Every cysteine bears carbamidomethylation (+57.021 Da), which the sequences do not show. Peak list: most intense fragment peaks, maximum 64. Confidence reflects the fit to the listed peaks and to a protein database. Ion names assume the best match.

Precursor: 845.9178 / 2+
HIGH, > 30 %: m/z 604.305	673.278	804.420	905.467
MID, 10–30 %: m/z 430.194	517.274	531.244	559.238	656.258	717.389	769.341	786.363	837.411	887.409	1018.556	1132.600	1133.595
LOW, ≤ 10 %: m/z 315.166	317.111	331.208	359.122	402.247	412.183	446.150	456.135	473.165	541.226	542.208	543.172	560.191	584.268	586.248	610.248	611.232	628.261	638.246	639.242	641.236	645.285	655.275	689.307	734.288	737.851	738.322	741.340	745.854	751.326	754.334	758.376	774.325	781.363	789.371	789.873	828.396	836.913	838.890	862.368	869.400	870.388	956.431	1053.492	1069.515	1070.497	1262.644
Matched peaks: none
Match: unknown
Measured neutral mass: 1689.821 Da

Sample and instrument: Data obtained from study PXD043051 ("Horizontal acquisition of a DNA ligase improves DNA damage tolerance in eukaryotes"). The sample originates from Adineta vaga. Recorded for this sample: material: whole animal soluble protein extract. Cleavage enzyme: trypsin. Instrument of acquisition: timsTOF Pro.